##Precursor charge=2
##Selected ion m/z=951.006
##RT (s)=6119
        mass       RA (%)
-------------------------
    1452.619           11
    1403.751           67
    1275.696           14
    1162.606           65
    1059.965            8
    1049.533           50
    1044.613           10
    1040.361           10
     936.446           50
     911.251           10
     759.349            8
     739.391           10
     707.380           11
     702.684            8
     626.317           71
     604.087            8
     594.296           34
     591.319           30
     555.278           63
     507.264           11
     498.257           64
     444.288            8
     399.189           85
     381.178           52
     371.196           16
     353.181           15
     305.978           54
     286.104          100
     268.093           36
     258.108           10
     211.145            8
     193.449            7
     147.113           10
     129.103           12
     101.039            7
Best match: [+26.0157]-DGSLVGAILINDLSC[+57.0215]TVK
Estimated probability: 90%
Mods: an acetaldehyde adduct on the N-terminus and carbamidomethylation on C15
Protein match: Oxidoreductase (CD630_16230, Q186H7)
Taxon: Clostridioides difficile
Precursor neutral mass: 1899.997 Da
Order taken from the database: D1-S3, N11-D12, C15-V17
Labelled peaks:
147.11 y1
507.26 y4
594.30 y5
707.38 y6
936.45 y8
1049.53 y9
1162.61 y10
1275.70 y11
1403.75 y13
286.10 b3
399.19 b4
498.26 b5
555.28 b6
626.32 b7
739.39 b8
129.10 y1-H2O
268.09 b3-H2O
381.18 b4-H2O
258.11 a3
371.20 a4

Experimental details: This sample is of Clostridioides difficile 630 origin. Experimental condition: strain: 630; material: spores; extract: total spore proteins, urea 8 M. Proteins were subjected to digestion with trypsin. The mass spectrometer used was Q Exactive HF, with HCD as the fragmentation method.